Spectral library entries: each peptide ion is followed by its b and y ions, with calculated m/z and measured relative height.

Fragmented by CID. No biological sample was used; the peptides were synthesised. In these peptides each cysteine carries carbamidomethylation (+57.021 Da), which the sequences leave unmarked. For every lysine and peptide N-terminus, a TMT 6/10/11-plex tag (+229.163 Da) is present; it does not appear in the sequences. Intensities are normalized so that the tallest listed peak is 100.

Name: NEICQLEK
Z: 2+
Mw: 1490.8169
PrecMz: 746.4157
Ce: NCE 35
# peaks
344.213 [29] (b1+)
376.276 [59] (y1+)
473.256 [100] (b2+)
505.318 [37] (y2+)
586.340 [50] (b3+)
618.402 [34] (y3+)
746.370 [6] (b4+)
874.429 [35] (b5+)
906.492 [74] (y5+)
987.513 [29] (b6+)
1019.576 [50] (y6+)
1116.556 [46] (b7+)
1148.618 [18] (y7+)

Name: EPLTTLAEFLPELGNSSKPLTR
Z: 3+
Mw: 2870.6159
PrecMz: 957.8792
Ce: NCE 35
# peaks
359.213 [23] (b1+)
422.284 [1] (y5++)
456.266 [5] (b2+)
465.800 [2] (y6++)
486.303 [26] (y4+)
509.316 [2] (y7++)
566.338 [3] (y8++)
569.350 [10] (b3+)
594.849 [5] (y9++)
651.391 [30] (y10++)
670.397 [12] (b4+)
715.912 [1] (y11++)
764.438 [100] (y12++)
771.445 [30] (b5+)
820.980 [20] (y13++)
843.561 [6] (y5+)
884.529 [31] (b6+)
894.514 [25] (y14++)
930.593 [9] (y6+)
959.036 [1] (y15++)
994.554 [13] (y16++)
1017.625 [7] (y7+)
1051.096 [10] (y17++)
1084.609 [40] (b8+)
1101.620 [8] (y18++)
1131.668 [9] (y8+)
1152.144 [10] (y19++)
1188.690 [33] (y9+)
1193.667 [23] (b18++)
1208.686 [3] (y20++)
1231.677 [28] (b9+)
1257.213 [93] (y21++)
1298.736 [2] (b20++)
1301.774 [12] (y10+)
1344.761 [28] (b10+)
1349.259 [9] (b21++)
1430.816 [5] (y11+)
1527.869 [71] (y12+)
1570.857 [3] (b12+)
1640.953 [6] (y13+)
1740.962 [1] (b14+)
1788.022 [3] (y14+)
1917.064 [2] (y15+)

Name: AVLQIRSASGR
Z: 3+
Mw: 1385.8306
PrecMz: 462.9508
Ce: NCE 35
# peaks
175.119 [8] (y1+)
232.140 [3] (y2+)
301.207 [11] (b1+)
319.172 [14] (y3+)
373.717 [8] (y7++)
390.210 [19] (y4+)
400.276 [50] (b2+)
437.746 [6] (y8++)
455.805 [33] (b6++)
477.242 [72] (y5+)
494.288 [14] (y9++)
499.321 [6] (b7++)
513.360 [56] (b3+)
534.840 [25] (b8++)
543.823 [28] (y10++)
578.356 [42] (b9++)
606.867 [100] (b10++)
641.418 [53] (b4+)
754.502 [8] (b5+)

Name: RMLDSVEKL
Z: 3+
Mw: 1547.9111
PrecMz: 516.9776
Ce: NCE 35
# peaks
193.639 [2] (b1++)
245.184 [1] (y2++)
259.160 [1] (b2++)
315.702 [2] (b3++)
373.215 [100] (b4++)
386.271 [1] (b1+)
402.755 [1] (y5++)
416.731 [9] (b5++)
466.265 [4] (b6++)
489.360 [12] (y2+)
530.787 [5] (b7++)
618.402 [13] (y3+)
630.396 [3] (b3+)
709.416 [2] (b8++)
717.471 [3] (y4+)
745.423 [2] (b4+)
804.503 [30] (y5+)

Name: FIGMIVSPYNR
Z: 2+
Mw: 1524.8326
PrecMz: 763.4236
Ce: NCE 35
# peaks
289.162 [1] (y2+)
377.239 [69] (b1+)
452.225 [1] (y3+)
490.323 [46] (b2+)
547.344 [32] (b3+)
549.278 [26] (y4+)
636.310 [39] (y5+)
678.385 [62] (b4+)
735.378 [81] (y6+)
791.469 [61] (b5+)
848.462 [32] (y7+)
890.537 [63] (b6+)
977.569 [56] (b7+)
979.503 [20] (y8+)
1036.524 [100] (y9+)
1149.609 [69] (y10+)
1237.685 [6] (b9+)
1351.728 [13] (b10+)

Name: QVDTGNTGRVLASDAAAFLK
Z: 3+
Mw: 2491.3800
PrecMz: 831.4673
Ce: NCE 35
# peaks
358.229 [11] (b1+)
376.276 [15] (y1+)
457.297 [6] (b2+)
482.787 [2] (y7++)
489.360 [12] (y2+)
572.324 [48] (b3+)
579.807 [8] (b9++)
629.341 [5] (b10++)
636.428 [14] (y3+)
673.372 [4] (b4+)
685.883 [7] (b11++)
707.465 [15] (y4+)
721.402 [7] (b12++)
730.393 [3] (b5+)
745.948 [2] (y12++)
764.918 [5] (b13++)
774.459 [7] (y13++)
778.502 [11] (y5+)
822.431 [41] (b14++)
824.983 [1] (y14++)
844.436 [4] (b6+)
849.540 [47] (y6+)
857.950 [8] (b15++)
882.004 [1] (y15++)
893.468 [22] (b16++)
910.515 [6] (y16++)
928.987 [24] (b17++)
945.484 [3] (b7+)
961.039 [100] (y17++)
964.567 [4] (y7+)
1002.505 [22] (b8+)
1018.552 [14] (y18++)
1051.599 [6] (y8+)
1059.063 [9] (b19++)
1068.087 [16] (y19++)
1122.636 [6] (y9+)
1158.606 [4] (b9+)
1235.720 [3] (y10+)
1334.788 [3] (y11+)
1643.855 [2] (b14+)

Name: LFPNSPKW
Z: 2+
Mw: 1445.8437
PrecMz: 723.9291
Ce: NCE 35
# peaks
343.254 [43] (b1+)
479.271 [2] (y6++)
490.323 [57] (b2+)
552.806 [8] (y7++)
562.355 [2] (y2+)
621.884 [45] (b7++)
659.408 [25] (y3+)
701.418 [12] (b4+)
746.440 [10] (y4+)
788.450 [10] (b5+)
860.483 [6] (y5+)
957.536 [100] (y6+)
1104.604 [35] (y7+)

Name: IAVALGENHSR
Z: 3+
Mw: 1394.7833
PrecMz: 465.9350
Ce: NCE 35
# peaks
175.119 [5] (y1+)
200.109 [3] (y3++)
257.130 [10] (y4++)
262.151 [12] (y2+)
321.651 [4] (y5++)
343.254 [2] (b1+)
350.162 [38] (y6++)
399.210 [13] (y3+)
406.704 [41] (y7++)
414.291 [9] (b2+)
513.360 [55] (b3+)
527.275 [2] (y10++)
567.827 [62] (b9++)
584.397 [100] (b4+)
611.343 [12] (b10++)
642.295 [14] (y5+)
697.481 [20] (b5+)
699.317 [54] (y6+)
754.502 [6] (b6+)
812.401 [5] (y7+)
883.438 [9] (y8+)
997.588 [3] (b8+)

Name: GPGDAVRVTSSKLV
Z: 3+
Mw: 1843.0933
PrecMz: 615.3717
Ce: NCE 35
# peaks
287.192 [3] (b1+)
441.266 [6] (b3+)
541.811 [1] (b9++)
556.293 [49] (b4+)
559.858 [2] (y8++)
585.327 [1] (b10++)
588.428 [2] (y3+)
627.330 [9] (b5+)
628.843 [3] (b11++)
644.911 [100] (y10++)
675.460 [4] (y4+)
702.425 [1] (y11++)
726.398 [5] (b6+)
730.935 [2] (y12++)
762.492 [6] (y5+)
779.462 [12] (y13++)
863.540 [7] (y6+)
962.608 [6] (y7+)

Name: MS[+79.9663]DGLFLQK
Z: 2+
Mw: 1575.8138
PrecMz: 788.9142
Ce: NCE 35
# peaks
361.211 [9] (b1+)
376.276 [23] (y1+)
504.334 [16] (y2+)
525.313 [2] (y7++)
528.209 [8] (b2+)
617.418 [21] (y3+)
643.236 [48] (b3+)
700.257 [7] (b4+)
764.487 [32] (y4+)
813.342 [14] (b5+)
877.571 [7] (y5+)
934.592 [100] (y6+)
960.410 [13] (b6+)
1049.619 [32] (y7+)
1073.494 [9] (b7+)
1201.553 [11] (b8+)
1216.618 [3] (y8+)

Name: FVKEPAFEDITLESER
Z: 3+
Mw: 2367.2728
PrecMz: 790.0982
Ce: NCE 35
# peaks
377.239 [9] (b1+)
391.194 [14] (y3+)
417.286 [9] (b3++)
476.307 [8] (b2+)
481.743 [56] (y8++)
520.236 [3] (y4+)
530.334 [8] (b5++)
565.852 [27] (b6++)
633.320 [6] (y5+)
639.387 [20] (b7++)
655.317 [1] (y11++)
703.908 [19] (b8++)
734.368 [17] (y6+)
761.421 [100] (b9++)
768.365 [4] (y13++)
817.963 [17] (b10++)
833.565 [4] (b3+)
847.452 [48] (y7+)
868.487 [25] (b11++)
925.029 [8] (b12++)
946.994 [17] (y14++)
962.608 [27] (b4+)
989.551 [22] (b13++)
996.528 [20] (y15++)
1033.067 [6] (b14++)
1091.521 [16] (y9+)
1097.588 [23] (b15++)
1130.697 [2] (b6+)
1238.590 [15] (y10+)
1277.766 [1] (b7+)
1309.627 [3] (y11+)
1406.808 [36] (b8+)
1535.722 [3] (y13+)

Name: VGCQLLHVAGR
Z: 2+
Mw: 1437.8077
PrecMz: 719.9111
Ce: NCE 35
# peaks
232.140 [7] (y2+)
303.178 [14] (y3+)
329.239 [42] (b1+)
386.260 [9] (b2+)
402.246 [17] (y4+)
519.292 [100] (b7++)
527.285 [3] (y9++)
539.305 [51] (y5+)
546.291 [14] (b3+)
555.795 [5] (y10++)
568.826 [80] (b8++)
604.345 [39] (b9++)
632.855 [27] (b10++)
652.389 [23] (y6+)
674.349 [66] (b4+)
765.473 [23] (y7+)
787.433 [36] (b5+)
893.532 [17] (y8+)
900.517 [80] (b6+)
1037.576 [31] (b7+)
1053.562 [8] (y9+)
1110.584 [93] (y10+)
1136.645 [23] (b8+)
1207.682 [12] (b9+)
1264.703 [25] (b10+)

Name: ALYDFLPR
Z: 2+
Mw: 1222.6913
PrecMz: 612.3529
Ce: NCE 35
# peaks
272.172 [4] (y2+)
301.207 [7] (b1+)
385.256 [1] (y3+)
414.291 [6] (b2+)
532.324 [100] (y4+)
577.355 [4] (b3+)
647.351 [3] (y5+)
692.382 [96] (b4+)
810.414 [5] (y6+)
839.450 [12] (b5+)
923.499 [8] (y7+)
952.534 [18] (b6+)
1049.587 [2] (b7+)

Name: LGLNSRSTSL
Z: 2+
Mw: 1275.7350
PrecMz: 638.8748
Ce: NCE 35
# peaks
219.134 [5] (y2+)
343.254 [35] (b1+)
400.276 [20] (b2+)
435.772 [60] (b6++)
479.288 [30] (b7++)
513.360 [40] (b3+)
529.811 [30] (b8++)
563.315 [10] (y5+)
573.327 [55] (b9++)
627.403 [30] (b4+)
650.347 [10] (y6+)
714.435 [20] (b5+)
764.390 [25] (y7+)
877.474 [15] (y8+)
934.495 [100] (y9+)